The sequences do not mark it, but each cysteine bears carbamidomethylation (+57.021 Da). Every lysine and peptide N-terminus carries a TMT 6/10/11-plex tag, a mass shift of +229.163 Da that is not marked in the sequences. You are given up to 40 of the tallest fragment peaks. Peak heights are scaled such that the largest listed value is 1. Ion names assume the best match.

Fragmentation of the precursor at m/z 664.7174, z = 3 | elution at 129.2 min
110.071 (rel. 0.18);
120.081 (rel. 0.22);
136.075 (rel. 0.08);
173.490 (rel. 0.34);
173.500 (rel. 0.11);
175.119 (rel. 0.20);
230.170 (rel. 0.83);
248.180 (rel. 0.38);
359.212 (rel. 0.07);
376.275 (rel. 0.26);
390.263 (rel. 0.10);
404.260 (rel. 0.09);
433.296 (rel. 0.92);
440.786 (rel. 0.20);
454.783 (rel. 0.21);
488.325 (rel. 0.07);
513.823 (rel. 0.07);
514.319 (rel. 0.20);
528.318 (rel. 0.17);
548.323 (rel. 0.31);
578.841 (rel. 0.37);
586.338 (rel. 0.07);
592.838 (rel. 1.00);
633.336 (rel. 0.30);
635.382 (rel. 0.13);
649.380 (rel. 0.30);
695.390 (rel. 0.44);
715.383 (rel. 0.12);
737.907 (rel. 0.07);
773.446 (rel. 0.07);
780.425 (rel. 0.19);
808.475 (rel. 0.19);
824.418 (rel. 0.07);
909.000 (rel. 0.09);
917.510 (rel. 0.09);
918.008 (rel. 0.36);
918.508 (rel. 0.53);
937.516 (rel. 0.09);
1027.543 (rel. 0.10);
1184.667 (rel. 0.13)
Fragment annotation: 376.275 (y1 +K) | 433.296 (y2 +G) | 548.323 (y3 +D) | 695.390 (y4 +F) | 808.475 (y5 +I) | 937.516 (y6 +E) | 404.260 (b3 2+ +GKY) | 454.783 (b4 2+ +T) | 528.318 (b5 2+ +F) | 1184.667 (b6 +E) | 592.838 (b6 2+) | 649.380 (b7 2+ +I) | 780.425 (b9 2+ +FD) | 120.081 (immonium F) | 136.075 (immonium Y) | 230.170 (tag ion)
Possible peptides:
- GKYTFEIFDGK | confident
Modified residues: only the fixed ones; Mass error: -1.6 ppm; Matched intensity: 56%; Bond coverage: 8 of 10; Order not shown by the fragments: G1-Y3

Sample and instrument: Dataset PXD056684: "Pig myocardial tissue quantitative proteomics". Sample organism: Sus scrofa domesticus. Recorded for this sample: strain: Large White; material: myocardial tissue. The proteins had been digested by trypsin. MS/MS on Orbitrap Fusion, fragmentation by HCD.